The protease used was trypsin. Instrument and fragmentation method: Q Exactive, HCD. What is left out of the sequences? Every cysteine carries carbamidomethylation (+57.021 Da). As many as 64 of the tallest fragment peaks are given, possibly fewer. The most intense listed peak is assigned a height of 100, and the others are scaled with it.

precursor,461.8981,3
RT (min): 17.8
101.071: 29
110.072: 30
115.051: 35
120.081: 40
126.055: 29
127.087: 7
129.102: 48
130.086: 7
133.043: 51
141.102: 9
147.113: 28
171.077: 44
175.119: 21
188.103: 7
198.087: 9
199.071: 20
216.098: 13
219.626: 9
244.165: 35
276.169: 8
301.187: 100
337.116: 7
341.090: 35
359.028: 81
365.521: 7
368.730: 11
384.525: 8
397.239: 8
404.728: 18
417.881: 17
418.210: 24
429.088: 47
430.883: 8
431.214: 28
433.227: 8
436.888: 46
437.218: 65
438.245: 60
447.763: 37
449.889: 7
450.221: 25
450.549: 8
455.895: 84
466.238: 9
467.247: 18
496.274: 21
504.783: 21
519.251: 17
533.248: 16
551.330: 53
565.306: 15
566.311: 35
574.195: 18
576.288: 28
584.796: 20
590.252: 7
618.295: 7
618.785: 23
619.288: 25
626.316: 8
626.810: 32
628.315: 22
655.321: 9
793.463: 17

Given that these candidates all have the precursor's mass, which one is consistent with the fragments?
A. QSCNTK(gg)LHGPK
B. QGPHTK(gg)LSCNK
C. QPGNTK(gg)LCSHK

QSCNTK(gg)LHGPK (A). Ion matches (b and y): 15 for A, 3 for B and 3 for C.

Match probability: 99%
Peaks accounted for:
147.113,y1
244.165,y2
301.187,y3
438.245,y4
219.626,y4++
551.330,y5
276.169,y5++
793.463,y6
397.239,y6++
447.763,y7++
504.783,y8++
584.796,y9++
628.315,y10++
216.098,b2
619.288,b10++
129.102,y1-H2O
130.086,y1-NH3
496.274,y8-NH3++
576.288,y9-NH3++
198.087,b2-H2O
199.071,b2-NH3
574.195,b5-NH3
533.248,b8-H2O++
101.071,a1
188.103,a2
455.895,p-H2O+++
110.072,immonium H
133.043,immonium C(cam)